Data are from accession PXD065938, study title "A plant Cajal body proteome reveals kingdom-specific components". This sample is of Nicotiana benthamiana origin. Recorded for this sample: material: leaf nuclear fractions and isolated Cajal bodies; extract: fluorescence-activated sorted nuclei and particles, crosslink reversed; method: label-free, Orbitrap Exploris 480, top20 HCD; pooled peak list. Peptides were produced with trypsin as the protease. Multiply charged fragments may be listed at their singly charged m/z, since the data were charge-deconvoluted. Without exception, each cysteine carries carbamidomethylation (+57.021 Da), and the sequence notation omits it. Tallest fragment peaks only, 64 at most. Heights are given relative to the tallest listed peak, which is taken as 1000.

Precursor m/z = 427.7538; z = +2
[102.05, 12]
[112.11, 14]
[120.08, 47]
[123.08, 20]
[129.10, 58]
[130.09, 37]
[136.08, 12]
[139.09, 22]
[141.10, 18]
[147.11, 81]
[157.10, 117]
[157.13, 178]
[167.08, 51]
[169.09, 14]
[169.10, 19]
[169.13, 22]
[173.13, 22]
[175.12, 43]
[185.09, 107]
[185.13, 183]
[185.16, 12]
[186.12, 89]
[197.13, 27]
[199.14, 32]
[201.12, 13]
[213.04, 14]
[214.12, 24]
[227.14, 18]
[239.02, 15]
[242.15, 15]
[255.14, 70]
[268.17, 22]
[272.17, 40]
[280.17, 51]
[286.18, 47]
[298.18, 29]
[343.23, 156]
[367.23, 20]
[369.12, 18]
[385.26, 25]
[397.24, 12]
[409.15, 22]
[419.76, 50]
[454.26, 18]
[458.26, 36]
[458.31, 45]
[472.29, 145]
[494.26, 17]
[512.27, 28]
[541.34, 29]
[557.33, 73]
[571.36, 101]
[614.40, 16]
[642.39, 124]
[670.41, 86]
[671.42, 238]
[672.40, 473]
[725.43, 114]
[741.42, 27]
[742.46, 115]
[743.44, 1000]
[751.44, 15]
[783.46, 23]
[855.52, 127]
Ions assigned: 129.10: y1-H2O | 130.09: y1-NH3 | 147.11: y1 | 157.10: a2 | 167.08: b2-H2O | 185.09: b2 | 280.17: b3-H2O | 298.18: b3 | 343.23: y3 | 397.24: b4 | 458.26: y4 | 494.26: b5-H2O | 512.27: b5 | 557.33: y5 | 670.41: y6
Proposed sequence: [Delta:H(2)C(2)]-ASLVDPVK (0.50)